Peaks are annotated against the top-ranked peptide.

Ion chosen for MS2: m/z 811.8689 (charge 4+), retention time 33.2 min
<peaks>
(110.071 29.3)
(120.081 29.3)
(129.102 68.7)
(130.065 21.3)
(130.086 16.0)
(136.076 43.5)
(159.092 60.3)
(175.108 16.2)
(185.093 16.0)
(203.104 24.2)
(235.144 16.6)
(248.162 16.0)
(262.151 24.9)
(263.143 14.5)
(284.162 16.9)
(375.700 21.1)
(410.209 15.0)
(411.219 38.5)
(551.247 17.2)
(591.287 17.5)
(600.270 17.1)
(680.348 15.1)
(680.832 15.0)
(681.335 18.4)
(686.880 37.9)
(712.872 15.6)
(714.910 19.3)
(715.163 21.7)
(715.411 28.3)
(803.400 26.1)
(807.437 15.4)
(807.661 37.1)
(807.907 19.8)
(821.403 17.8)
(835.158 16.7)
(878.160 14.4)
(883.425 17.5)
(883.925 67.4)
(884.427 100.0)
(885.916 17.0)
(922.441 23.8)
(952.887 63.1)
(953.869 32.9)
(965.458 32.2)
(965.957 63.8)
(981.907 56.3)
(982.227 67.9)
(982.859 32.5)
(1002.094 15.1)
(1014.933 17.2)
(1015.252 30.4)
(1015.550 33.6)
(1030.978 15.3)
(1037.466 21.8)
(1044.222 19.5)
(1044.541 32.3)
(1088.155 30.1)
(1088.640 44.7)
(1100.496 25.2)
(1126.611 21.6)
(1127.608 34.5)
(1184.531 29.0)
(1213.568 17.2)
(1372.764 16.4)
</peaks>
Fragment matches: [(248.162, "y(2)"), (591.287, "y(5)"), (821.403, "y(7)"), (922.441, "y(8)"), (1037.466, "y(9)"), (1184.531, "y(10)"), (375.700, "b(7)^2+"), (411.219, "b(8)^2+"), (551.247, "b(15)^3+"), (600.270, "b(16)^3+"), (1030.978, "b(18)^2+"), (129.102, "y(1)-H2O"), (130.086, "y(1)-NH3"), (110.071, "imm H"), (120.081, "imm F"), (136.076, "imm Y")]
Match: KIADAHNAMNDGFEHFYVFDTTEDEVTK (confidence 0.90)
Modifications: none; Backbone bonds with an ion: 10 of 27; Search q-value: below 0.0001; From protein: Aldose 1-epimerase (Celly_0413, F0RIC2); Position in protein: 235-262; Observed mass: 3243.446 Da

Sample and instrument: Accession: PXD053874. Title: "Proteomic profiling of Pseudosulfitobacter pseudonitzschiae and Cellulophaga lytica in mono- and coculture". Species listed for the study: Cellulophaga lytica and Pseudosulfitobacter pseudonitzschiae. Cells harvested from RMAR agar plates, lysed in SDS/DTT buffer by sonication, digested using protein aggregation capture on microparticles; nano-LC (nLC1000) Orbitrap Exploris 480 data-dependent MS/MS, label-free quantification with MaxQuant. Experimental condition: material: cells from agar colonies; medium: RMAR agar (1.2% agar). The sample was digested using trypsin. For these measurements the instrument was Orbitrap Exploris 480 and fragmentation was done by HCD.